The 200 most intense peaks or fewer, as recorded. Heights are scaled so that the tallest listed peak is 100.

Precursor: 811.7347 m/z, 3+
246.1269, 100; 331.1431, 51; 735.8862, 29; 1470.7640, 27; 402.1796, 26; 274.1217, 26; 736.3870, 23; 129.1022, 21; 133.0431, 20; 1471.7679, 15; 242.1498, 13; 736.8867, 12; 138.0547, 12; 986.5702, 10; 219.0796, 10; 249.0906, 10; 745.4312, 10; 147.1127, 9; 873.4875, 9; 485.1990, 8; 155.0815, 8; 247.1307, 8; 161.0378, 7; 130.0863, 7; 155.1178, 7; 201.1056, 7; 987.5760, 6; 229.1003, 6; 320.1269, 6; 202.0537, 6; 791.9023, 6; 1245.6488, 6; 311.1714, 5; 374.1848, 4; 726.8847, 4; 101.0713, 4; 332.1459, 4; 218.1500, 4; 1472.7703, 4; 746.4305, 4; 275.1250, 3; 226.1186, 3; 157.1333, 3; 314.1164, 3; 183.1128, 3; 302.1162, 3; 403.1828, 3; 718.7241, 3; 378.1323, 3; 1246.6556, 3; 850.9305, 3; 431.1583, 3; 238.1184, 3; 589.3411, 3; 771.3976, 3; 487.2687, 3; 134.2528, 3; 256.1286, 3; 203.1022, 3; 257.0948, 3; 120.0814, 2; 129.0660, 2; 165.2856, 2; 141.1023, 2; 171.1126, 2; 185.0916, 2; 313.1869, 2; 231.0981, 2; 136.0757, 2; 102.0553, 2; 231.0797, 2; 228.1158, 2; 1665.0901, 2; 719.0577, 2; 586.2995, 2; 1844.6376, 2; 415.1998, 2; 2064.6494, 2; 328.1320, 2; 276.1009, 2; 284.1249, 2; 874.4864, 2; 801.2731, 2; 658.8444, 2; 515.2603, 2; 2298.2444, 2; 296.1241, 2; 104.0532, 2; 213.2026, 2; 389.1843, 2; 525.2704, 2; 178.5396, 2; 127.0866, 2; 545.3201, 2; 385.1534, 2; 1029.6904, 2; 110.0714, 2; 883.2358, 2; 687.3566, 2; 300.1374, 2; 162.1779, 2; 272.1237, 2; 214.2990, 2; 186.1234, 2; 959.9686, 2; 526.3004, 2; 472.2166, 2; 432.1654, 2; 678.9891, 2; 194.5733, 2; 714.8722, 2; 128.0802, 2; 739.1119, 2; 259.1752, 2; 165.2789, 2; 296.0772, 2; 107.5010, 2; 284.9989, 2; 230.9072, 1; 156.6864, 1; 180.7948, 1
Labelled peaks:
147.1127 → y1 +K
218.1500 → y2 +A
589.3411 → y5 +RTN
745.4312 → y7 +GV
873.4875 → y8 +Q
986.5702 → y9 +L
1245.6488 → y12 +GSD
658.8444 → y13^2+ +A
687.3566 → y14^2+ +G
1470.7640 → y15 +P
735.8862 → y15^2+
850.9305 → y17^2+ +TE
959.9686 → y19^2+ +AM[Oxidation]
274.1217 → b2 +C[Carbamidomethyl]I
331.1431 → b3 +G
402.1796 → b4 +A
515.2603 → b5 +I
586.2995 → b6 +A
129.1022 → y1-18
130.0863 → y1-17
726.8847 → y15-18^2+
133.0431 → a1
246.1269 → a2
374.1848 → a4
487.2687 → a5
127.0866 → PG-28 internal
129.0660 → GA internal
155.0815 → PG internal
171.1126 → IG internal
203.1022 → TE-28 internal
219.0796 → AM[Oxidation] internal
226.1186 → PGA internal
231.0797 → M[Oxidation]T-18 internal
231.0981 → TE internal
242.1498 → LQ internal
249.0906 → M[Oxidation]T internal
284.1249 → EPG internal
302.1162 → AM[Oxidation]T-18 internal
313.1869 → GAIA internal
320.1269 → AM[Oxidation]T internal
378.1323 → M[Oxidation]TE internal
485.1990 → PGAGSD internal
101.0713 → imm Q
102.0553 → imm E
104.0532 → imm M
247.1307 → a2 iso1
275.1250 → b2 iso1
332.1459 → b3 iso1
403.1828 → b4 iso1
736.3870 → y15^2+ iso1
736.8867 → y15^2+ iso2
746.4305 → y7 iso1
874.4864 → y8 iso1
987.5760 → y9 iso1
1246.6556 → y12 iso1
1471.7679 → y15 iso1
1472.7703 → y15 iso2
Proposed peptides:
1. C[Carbamidomethyl]IGAIAM[Oxidation]TEPGAGSDLQGVRTNAK (almost certain, 99%)
PTMs: carbamidomethylation on C1 and oxidation on M7
Elemental formula: C99H169N31O36S2
Theoretical neutral mass: 2432.1788 Da
Error: +1.4 ppm
Matched intensity: 77%
Bonds covered: 16 of 23
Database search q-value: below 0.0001
Organism: Mus musculus
Neutral mass: 2432.182 Da

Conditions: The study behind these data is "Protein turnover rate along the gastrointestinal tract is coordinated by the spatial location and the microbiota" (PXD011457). Species: Mus musculus. Sample conditions: fraction: SAX fraction pH 11. Proteins were digested with trypsin. Fragmentation type: HCD.